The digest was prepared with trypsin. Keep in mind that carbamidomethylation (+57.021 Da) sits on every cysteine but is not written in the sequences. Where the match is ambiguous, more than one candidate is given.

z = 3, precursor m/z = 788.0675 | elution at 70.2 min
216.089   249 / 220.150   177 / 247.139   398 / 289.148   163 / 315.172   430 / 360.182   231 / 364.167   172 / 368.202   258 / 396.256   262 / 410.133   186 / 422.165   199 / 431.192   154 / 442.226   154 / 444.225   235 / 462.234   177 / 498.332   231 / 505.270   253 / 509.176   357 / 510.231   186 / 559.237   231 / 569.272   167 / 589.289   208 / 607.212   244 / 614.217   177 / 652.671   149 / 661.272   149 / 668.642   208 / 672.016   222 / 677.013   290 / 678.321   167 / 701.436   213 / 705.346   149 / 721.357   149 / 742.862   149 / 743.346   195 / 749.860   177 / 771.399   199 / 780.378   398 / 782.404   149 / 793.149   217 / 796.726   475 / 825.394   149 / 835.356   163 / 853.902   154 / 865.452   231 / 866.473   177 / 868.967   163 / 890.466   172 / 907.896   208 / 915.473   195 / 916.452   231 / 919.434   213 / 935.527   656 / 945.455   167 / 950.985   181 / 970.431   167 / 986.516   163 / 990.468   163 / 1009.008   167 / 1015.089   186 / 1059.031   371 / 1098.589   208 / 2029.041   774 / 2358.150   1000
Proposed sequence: FVSGAATSPFADIYAYAGGQLKK
Est. probability: 90%
Error: -8.4 ppm
Explained intensity: 26%
Bond coverage: 9 of 22
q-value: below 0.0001
Neutral mass: 2361.181 Da
Peaks accounted for: b(2) (247.139), int. PFAD (431.192), b(5)-H2O (444.225), b(5) (462.234), y(20)+++ (677.013), y(7) (701.436), b(8) (721.357), precursor-NH3+++ (782.404), y(17)++ (915.473), y(9) (935.527), y(18)++ (950.985), y(19)++ (986.516), y(10) (1098.589), y(20) (2029.041)